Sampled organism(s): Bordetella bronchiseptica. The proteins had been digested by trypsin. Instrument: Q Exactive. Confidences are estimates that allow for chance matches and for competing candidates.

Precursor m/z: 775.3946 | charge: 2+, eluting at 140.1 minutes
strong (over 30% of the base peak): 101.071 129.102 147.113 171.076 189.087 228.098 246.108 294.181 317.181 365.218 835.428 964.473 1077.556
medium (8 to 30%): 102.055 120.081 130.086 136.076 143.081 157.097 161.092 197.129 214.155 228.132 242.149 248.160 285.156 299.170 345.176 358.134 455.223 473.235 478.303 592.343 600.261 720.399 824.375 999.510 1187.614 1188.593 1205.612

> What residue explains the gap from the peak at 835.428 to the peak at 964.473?
The separation is 129.045, consistent with glutamate (E) at residue mass 129.043.

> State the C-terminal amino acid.
K (lysine).

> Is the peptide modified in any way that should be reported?
Modifications to report: none.

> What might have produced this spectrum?
TSGVQLEDQNIAFK (very high)

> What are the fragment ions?
101.071 -> immonium Q, 102.055 -> immonium E, 120.081 -> immonium F, 129.102 -> y1-H2O, 130.086 -> y1-NH3, 147.113 -> y1, 157.097 -> int(GV), 161.092 -> a2, 171.076 -> b2-H2O, 189.087 -> b2, 214.155 -> int(QL-CO), 228.098 -> b3-H2O, 228.132 -> int(VQ), 242.149 -> int(QL), 246.108 -> b3, 285.156 -> int(GVQ), 294.181 -> y2, 299.170 -> int(NIA), 317.181 -> a4, 345.176 -> b4, 358.134 -> int(DQN), 365.218 -> y3, 455.223 -> b5-H2O, 473.235 -> b5, 478.303 -> y4, 592.343 -> y5, 720.399 -> y6, 835.428 -> y7, 964.473 -> y8, 1077.556 -> y9, 1187.614 -> y10-H2O, 1188.593 -> y10-NH3, 1205.612 -> y10

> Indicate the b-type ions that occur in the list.
b2, b3, b4 and b5.

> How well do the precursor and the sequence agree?
Calculated m/z 775.3965 implies an error of -2.4 ppm.

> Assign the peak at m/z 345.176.
m/z 345.176 is due to b4, that is, the first 4 residues (TSGV), charge 1+.

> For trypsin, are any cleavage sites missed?
Zero.